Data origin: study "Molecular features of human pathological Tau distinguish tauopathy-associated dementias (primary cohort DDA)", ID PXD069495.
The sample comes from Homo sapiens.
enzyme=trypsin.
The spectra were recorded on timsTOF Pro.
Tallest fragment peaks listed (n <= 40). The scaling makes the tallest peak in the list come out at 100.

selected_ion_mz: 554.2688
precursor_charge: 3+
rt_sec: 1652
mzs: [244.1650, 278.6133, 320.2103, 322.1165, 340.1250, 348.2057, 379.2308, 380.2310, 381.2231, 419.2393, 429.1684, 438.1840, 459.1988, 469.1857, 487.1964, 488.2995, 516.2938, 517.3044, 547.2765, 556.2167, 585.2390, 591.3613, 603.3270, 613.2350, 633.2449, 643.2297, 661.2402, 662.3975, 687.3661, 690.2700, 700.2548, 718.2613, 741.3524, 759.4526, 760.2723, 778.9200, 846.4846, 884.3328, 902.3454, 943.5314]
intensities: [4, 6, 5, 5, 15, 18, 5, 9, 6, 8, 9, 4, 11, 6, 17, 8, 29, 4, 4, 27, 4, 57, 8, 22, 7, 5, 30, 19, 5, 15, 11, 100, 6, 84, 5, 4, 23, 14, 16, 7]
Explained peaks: 244.17 y2; 322.12 b3-H2O; 340.13 b3; 348.21 PLH internal; 379.23 PAPL internal; 380.23 y7 2+; 381.22 y3; 419.24 APLH internal; 459.20 a4; 469.19 b4-H2O; 487.20 b4; 516.29 PAPLH internal; 591.36 y5; 633.24 a5; 643.23 b5-H2O; 661.24 b5; 662.40 y6; 690.27 a6; 700.25 b6-H2O; 718.26 b6; 759.45 y7; 846.48 y8; 884.33 b8-H2O; 902.35 b8; 943.53 y9
Possible peptides:
- HSDFC(pam)GPSPAPLHPK (99%)
Mods: propionamide on C5 | Elemental formula: C74H109N21O21S | Calculated mass: 1659.7828 Da | Precursor mass error: +1.1 ppm | Bond coverage: 10 of 14 | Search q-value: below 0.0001 | From protein: MAP/microtubule affinity-regulating kinase 4 (MARK4, Q96L34) | Protein positions: 422-436 | Observed mass: 1659.785 Da